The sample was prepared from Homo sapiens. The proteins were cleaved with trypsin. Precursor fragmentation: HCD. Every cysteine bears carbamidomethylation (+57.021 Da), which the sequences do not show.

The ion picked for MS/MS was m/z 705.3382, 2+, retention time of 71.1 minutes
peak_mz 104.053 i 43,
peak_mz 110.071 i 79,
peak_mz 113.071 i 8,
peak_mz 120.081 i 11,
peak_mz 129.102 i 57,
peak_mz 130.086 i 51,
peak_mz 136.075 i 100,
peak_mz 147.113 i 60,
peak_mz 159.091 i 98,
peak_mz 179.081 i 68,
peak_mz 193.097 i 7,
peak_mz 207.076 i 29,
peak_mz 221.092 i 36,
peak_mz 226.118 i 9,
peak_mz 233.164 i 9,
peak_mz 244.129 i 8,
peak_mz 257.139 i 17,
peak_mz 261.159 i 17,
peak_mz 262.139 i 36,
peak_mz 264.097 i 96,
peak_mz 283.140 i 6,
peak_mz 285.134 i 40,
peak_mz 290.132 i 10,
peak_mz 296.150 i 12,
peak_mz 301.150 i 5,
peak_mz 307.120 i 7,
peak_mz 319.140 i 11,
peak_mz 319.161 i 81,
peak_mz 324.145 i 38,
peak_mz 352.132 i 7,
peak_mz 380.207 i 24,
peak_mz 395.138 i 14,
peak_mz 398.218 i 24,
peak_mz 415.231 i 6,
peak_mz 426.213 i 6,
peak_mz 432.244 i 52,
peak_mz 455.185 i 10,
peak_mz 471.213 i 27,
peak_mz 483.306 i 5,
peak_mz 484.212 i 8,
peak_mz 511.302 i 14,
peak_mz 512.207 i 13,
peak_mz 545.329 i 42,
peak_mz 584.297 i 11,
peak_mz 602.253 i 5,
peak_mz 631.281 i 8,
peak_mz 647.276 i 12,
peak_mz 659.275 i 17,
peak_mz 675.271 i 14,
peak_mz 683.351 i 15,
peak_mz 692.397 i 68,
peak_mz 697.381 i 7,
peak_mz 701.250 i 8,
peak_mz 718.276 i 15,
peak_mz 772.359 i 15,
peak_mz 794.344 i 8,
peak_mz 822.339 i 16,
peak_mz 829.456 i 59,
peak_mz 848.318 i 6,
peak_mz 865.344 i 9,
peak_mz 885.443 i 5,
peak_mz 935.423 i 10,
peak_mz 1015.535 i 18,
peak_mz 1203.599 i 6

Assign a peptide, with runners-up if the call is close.
(carb)-YGMWHFLLGDK
Est. probability: 99%

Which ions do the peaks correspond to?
[(147.11, "y_1+"), (262.14, "y_2+"), (319.16, "y_3+"), (432.24, "y_4+"), (545.33, "y_5+"), (692.40, "y_6+"), (829.46, "y_7+"), (415.23, "y_7++"), (1015.54, "y_8+"), (1203.60, "y_10+"), (207.08, "b_1+"), (264.10, "b_2+"), (395.14, "b_3+"), (718.28, "b_5+"), (865.34, "b_6+"), (129.10, "y_1-H2O+"), (130.09, "y_1-NH3+"), (244.13, "y_2-H2O+"), (301.15, "y_3-H2O+"), (179.08, "a_1+"), (233.16, "int FL-CO"), (257.14, "int HF-CO"), (261.16, "int FL"), (285.13, "int HF"), (296.15, "int WH-CO"), (324.15, "int WH"), (398.22, "int HFL"), (455.19, "int MWH"), (471.21, "int WHF"), (511.30, "int HFLL"), (512.21, "int GMWH"), (584.30, "int WHFL"), (602.25, "int MWHF"), (104.05, "imm M"), (110.07, "imm H"), (120.08, "imm F"), (136.08, "imm Y"), (159.09, "imm W")]